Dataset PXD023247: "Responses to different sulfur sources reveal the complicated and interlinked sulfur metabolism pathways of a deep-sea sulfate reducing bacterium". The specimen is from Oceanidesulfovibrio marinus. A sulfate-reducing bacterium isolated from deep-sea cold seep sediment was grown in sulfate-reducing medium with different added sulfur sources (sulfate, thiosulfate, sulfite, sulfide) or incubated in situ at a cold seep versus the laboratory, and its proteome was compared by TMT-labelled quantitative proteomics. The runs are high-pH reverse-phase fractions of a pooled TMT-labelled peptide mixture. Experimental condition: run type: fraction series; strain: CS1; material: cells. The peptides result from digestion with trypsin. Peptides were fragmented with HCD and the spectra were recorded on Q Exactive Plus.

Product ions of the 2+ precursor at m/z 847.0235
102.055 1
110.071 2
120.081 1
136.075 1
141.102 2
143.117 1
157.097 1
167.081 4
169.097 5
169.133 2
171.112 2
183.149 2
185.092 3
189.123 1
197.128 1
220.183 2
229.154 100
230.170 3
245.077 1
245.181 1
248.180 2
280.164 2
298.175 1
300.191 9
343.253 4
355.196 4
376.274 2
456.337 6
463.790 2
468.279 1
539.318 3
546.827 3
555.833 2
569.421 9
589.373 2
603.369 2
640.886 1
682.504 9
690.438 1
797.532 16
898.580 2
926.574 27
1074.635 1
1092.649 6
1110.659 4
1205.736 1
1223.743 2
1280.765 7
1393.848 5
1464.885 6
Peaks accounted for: 229.154 = y2 +PI | 300.191 = y3 +A | 343.253 = b1 +[TMT6plex]-L | 456.337 = b2 +L | 569.421 = b3 +L | 682.504 = b4 +L | 797.532 = b5 +D | 926.574 = b6 +E | 1110.659 = b8 +PS | 1223.743 = b9 +L | 1280.765 = b10 +G | 1393.848 = b11 +L | 1464.885 = b12 +A | 1092.649 = b8-H2O | 1205.736 = b9-H2O | 898.580 = a6 | 141.102 = internal AP-CO | 143.117 = internal LG-CO | 157.097 = internal PS-CO | 167.081 = internal PS-H2O | 169.097 = internal AP | 171.112 = internal LG | 185.092 = internal PS | 245.077 = internal DE | 280.164 = internal PSL-H2O | 298.175 = internal PSL | 355.196 = internal PSLG | 468.279 = internal PSLGL | 539.318 = internal PSLGLA | 102.055 = imm E | 230.170 = intact tag
Sequence: [TMT6plex]-LLLLDEPSLGLAPI
How sure: leaning, 80%
Also possible: [TMT6plex]-LLLLDEPSLGLAPL, doubtful, 20%
Measured neutral mass: 1692.032 Da